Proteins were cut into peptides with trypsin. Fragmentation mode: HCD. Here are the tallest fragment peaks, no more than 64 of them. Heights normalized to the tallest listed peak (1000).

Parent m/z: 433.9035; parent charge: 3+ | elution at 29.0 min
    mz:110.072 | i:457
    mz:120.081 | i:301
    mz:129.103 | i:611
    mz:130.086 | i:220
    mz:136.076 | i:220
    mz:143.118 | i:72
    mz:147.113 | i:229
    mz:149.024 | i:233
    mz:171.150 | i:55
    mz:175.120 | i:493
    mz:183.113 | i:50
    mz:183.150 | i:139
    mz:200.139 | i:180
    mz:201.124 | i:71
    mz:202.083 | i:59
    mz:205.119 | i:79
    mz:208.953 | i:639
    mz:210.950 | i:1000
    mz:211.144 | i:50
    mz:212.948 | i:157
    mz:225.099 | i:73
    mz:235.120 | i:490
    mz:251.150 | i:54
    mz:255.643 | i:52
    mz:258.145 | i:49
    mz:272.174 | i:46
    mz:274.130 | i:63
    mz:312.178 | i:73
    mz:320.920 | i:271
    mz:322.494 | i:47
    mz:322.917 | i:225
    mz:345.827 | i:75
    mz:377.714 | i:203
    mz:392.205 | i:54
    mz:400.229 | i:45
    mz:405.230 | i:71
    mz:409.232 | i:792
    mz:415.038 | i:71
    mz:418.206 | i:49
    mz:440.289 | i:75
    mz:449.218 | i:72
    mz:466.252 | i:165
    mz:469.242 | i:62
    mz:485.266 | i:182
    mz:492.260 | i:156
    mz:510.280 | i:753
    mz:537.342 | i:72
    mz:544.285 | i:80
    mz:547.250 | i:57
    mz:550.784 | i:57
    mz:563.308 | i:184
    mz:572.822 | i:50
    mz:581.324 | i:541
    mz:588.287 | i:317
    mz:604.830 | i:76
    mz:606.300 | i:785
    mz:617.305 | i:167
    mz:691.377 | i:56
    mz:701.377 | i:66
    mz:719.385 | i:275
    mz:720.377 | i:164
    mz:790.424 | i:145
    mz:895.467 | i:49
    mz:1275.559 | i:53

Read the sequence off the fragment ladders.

Converting the precursor at m/z 433.9035 (3+) to neutral mass gives 1298.689 Da.

y ladder from the C-terminus, baseline water + proton = 19.018:
y1 175.120: +156.102 = R
y2 312.178: +137.058 = H
y3 409.232: +97.054 = P
y4 510.280: +101.048 = T
y5 581.324: +71.044 = A
y ion 895.467: +314.143 = tentatively Q + W, order unknown
Last y -> MH+ (whole peptide): 404.23 = an unresolved gap

b ions: N-terminus first, starting mass one proton (1.007):
b2 235.120: +234.113 = tentatively A + Y, or F + S, or H + P, order unknown
b4 405.230: +170.110 = tentatively A + V, or G + L/I, order unknown
b5 492.260: +87.030 = S
b6 606.300: +114.040 = N
b7 719.385: +113.085 = L/I
b8 790.424: +71.039 = A

Reading, N- to C-terminus: [gap 234.113][gap 170.110]SNLATPHR (unresolved stretches are given as masses). L = Leu or Ile.

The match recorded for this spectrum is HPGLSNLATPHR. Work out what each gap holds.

234.113 = HP (calculated 234.112)
170.110 = GL (calculated 170.106)
Total: 1298.684 Da calculated, 1298.689 Da from the precursor.

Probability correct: 0.99
Matched peaks:
m/z 110.072: H immonium
m/z 175.120: y1
m/z 183.113: int LS-H2O
m/z 201.124: int LS
m/z 202.083: int SN
m/z 205.119: y3^2
m/z 235.120: b2
m/z 255.643: y4^2
m/z 258.145: int GLS
m/z 274.130: b3-H2O
m/z 312.178: y2
m/z 392.205: y3-NH3
m/z 405.230: b4
m/z 409.232: y3
m/z 469.242: int PGLSN
m/z 492.260: b5
m/z 510.280: y4
m/z 563.308: y5-H2O
m/z 572.822: y11-H2O^2
m/z 581.324: y5
m/z 588.287: b6-H2O
m/z 606.300: b6
m/z 701.377: b7-H2O
m/z 719.385: b7
m/z 790.424: b8
m/z 895.467: y8